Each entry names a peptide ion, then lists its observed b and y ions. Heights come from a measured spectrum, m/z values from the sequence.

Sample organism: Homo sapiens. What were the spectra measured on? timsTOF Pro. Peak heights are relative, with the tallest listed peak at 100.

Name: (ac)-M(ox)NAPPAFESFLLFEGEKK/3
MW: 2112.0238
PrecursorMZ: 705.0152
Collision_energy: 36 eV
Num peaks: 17
304.096 23 b2
369.195 17 y6^2
375.133 34 b3
461.272 32 y4
482.279 14 y8^2
590.314 73 y5
599.329 25 y10^2
663.851 54 y11^2
737.383 17 y6
737.385 23 y12^2
821.430 35 y14^2
850.467 21 y7
869.956 100 y15^2
963.551 23 y8
1110.619 33 y9
1197.651 28 y10
1326.694 8 y11

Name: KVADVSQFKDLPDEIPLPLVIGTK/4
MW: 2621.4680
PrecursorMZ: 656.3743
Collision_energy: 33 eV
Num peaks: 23
305.182 40 y3
364.239 48 y7^2
414.235 76 b4
418.266 58 y4
420.781 32 y8^2
469.308 40 y9^2
513.303 32 b5
517.334 22 y5
559.796 43 b10^2
600.335 16 b6
616.338 43 b11^2
630.419 20 y6
647.884 37 y12^2
722.378 49 b13^2
727.471 100 y7
728.394 33 b7
786.899 39 b14^2
840.555 14 y8
843.441 34 b15^2
875.462 19 b8
937.608 18 y9
1050.692 27 y10
1118.584 9 b10

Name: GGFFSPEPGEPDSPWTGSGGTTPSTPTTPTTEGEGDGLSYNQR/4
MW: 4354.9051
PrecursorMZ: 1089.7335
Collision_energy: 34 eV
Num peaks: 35
303.178 46 y2
390.704 89 y6^2
409.187 48 b4
417.220 41 y3
476.728 27 y8^2
496.219 42 b5
505.239 53 y9^2
580.284 37 y4
593.272 6 b6
667.316 86 y5
713.316 25 y13^2
722.314 88 b7
780.400 35 y6
812.366 53 y15^2
819.367 30 b8
837.421 51 y7
862.890 23 y16^2
876.389 22 b9
952.448 37 y8
961.940 58 y18^2
1005.431 29 b10
1009.470 30 y9
1012.464 47 y19^2
1104.506 100 y21^2
1155.030 53 y22^2
1195.534 33 y11
1205.554 50 y23^2
1217.511 12 b12
1234.065 28 y24^2
1304.543 41 b13
1306.091 46 y26^2
1324.576 15 y12
1334.602 30 y27^2
1425.624 62 y13
1623.724 14 y15

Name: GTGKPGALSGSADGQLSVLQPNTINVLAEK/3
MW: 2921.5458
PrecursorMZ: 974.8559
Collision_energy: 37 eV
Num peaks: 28
347.193 32 y3
460.277 35 y4
549.811 40 y10^2
569.304 38 b7
578.783 62 b14^2
613.841 16 y11^2
642.813 33 b15^2
670.383 35 y12^2
673.388 50 y6
682.388 41 b8
699.355 71 b16^2
719.917 43 y13^2
742.871 66 b17^2
786.472 46 y7
792.405 36 b18^2
848.947 27 b19^2
887.520 34 y8
912.976 50 b20^2
913.474 100 b11
984.511 33 b12
1001.563 38 y9
1005.547 12 y19^2
1098.615 36 y10
1121.090 33 y22^2
1226.674 26 y11
1232.146 30 b26^2
1339.758 34 y12
1438.826 19 y13

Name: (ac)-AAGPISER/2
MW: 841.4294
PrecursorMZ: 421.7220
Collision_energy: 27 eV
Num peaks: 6
304.162 27 y2
391.194 100 y3
504.278 52 y4
601.330 26 y5
658.352 46 y6
729.389 28 y7

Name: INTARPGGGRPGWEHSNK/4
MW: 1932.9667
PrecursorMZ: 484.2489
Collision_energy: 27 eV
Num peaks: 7
348.188 72 y3
485.247 60 y4
641.308 23 y12^2
689.834 77 y13^2
767.885 100 y14^2
954.443 32 y8
1224.587 59 y11

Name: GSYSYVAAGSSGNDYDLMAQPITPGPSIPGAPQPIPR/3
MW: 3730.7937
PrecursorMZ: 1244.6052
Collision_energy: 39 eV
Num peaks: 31
272.172 42 y2
466.769 44 y9^2
482.309 45 y4
523.311 37 y10^2
558.219 20 b5
610.367 64 y5
615.354 34 y12^2
657.288 100 b6
692.391 48 y14^2
707.420 34 y6
728.325 47 b7
742.915 83 y15^2
799.362 26 b8
835.478 34 y8
847.983 62 y17^2
856.384 13 b9
912.012 38 y18^2
932.531 93 y9
943.416 24 b10
947.531 42 y19^2
1013.051 25 y20^2
1045.615 40 y10
1069.593 30 y21^2
1087.469 42 b12
1127.107 61 y22^2
1229.700 16 y12
1383.774 29 y14
1467.227 27 y29^2
1484.822 26 y15
1594.629 41 b16
1694.959 37 y17

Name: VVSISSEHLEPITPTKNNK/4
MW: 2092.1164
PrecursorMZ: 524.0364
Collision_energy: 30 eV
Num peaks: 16
351.201 100 y6^2
375.199 88 y3
486.292 67 b5
503.294 22 y4
506.793 70 y9^2
604.341 82 y5
696.386 49 y12^2
701.394 27 y6
802.442 42 y7
839.426 39 b8
847.939 58 y15^2
915.526 17 y8
947.997 95 y17^2
997.531 36 y18^2
1012.579 73 y9
1081.552 35 b10

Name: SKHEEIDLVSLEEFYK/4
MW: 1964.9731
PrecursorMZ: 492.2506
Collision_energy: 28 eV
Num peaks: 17
310.176 53 y2
358.169 70 y5^2
420.198 100 b7^2
457.245 37 y3
458.227 70 y7^2
476.740 93 b8^2
482.236 45 b4
564.303 13 y9^2
569.791 65 b10^2
586.287 49 y4
611.278 56 b5
715.330 53 y5
724.362 60 b6
828.414 29 y6
839.389 53 b7
915.446 21 y7
952.473 39 b8